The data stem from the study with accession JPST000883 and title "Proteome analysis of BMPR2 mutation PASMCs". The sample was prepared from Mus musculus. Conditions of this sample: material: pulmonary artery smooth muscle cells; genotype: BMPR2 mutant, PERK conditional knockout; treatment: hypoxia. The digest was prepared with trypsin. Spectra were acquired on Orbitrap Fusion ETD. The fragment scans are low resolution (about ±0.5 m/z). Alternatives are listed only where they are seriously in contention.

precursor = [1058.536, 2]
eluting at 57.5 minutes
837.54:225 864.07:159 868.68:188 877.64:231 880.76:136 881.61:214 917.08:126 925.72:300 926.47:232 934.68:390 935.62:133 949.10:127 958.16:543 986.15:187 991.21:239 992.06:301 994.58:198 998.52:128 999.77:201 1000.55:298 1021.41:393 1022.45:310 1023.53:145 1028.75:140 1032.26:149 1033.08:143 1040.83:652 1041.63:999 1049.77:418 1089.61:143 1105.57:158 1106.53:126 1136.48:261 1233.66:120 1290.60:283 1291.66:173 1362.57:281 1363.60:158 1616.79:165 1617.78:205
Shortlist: {"EILSPVDIIDRNNHHNMV": 0.99}
Chemical formula: C90H146N28O29S; Calculated mass: 2115.0531 Da; Matched intensity: 32%; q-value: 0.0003; From protein: Phospholipid phosphatase 3 (Plpp3, Q99JY8); Organism: Mus musculus; Neutral mass: 2115.057 Da
Explained peaks: y14++ (837.54), b15++ (877.64), b16++ (934.68), y8 (1021.41), y8 iso1 (1022.45), p-H2O++ (1049.77), y9 (1136.48), b11-H2O (1233.66), y11 (1362.57), y11 iso1 (1363.60), b14 (1616.79), b14 iso1 (1617.78)